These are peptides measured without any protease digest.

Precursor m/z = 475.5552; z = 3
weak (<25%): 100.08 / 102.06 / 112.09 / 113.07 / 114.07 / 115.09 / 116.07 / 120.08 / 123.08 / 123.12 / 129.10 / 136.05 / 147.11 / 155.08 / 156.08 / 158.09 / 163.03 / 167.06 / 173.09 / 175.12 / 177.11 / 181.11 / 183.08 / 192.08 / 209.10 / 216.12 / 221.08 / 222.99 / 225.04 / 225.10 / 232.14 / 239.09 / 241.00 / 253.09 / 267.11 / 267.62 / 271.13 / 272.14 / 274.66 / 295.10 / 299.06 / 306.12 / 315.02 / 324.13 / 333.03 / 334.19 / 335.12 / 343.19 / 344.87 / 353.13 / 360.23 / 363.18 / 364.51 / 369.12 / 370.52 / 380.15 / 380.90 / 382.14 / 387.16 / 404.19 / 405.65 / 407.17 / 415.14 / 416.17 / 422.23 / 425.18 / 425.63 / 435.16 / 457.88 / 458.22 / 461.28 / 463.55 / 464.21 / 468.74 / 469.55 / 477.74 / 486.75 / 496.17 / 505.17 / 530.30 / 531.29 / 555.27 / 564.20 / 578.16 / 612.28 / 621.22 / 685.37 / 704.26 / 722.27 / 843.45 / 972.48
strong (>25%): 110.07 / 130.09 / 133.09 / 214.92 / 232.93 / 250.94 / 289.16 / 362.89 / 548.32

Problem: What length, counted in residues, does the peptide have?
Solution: The peptide is 13 residues long.

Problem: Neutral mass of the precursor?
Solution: Taking the proton mass 1.00728 off the m/z and then multiplying by 3 gives 1423.644 Da.

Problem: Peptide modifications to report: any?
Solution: Modifications to report: none.

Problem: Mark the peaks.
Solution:
232.14	y2
360.23	y3
461.28	y4
548.32	y5
274.66	y5 2+
685.37	y6
343.19	y6 2+
843.45	y8
422.23	y8 2+
972.48	y9
486.75	y9 2+
555.27	y10 2+
370.52	y10 3+
530.30	y5-H2O
531.29	y5-NH3
334.19	y6-H2O 2+
477.74	y9-H2O 2+
183.08	b2-H2O
435.16	b4-H2O
564.20	b5-H2O
621.22	b6-H2O
722.27	b7-H2O
102.06	a1
173.09	a2
469.55	precursor-H2O 3+
324.13	internal ADH
382.14	internal DHE
425.18	internal HEGT
110.07	imm H
112.09	imm R-NH3

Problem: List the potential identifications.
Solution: EADHEGTHSTKRG
Confidence: firm, 99%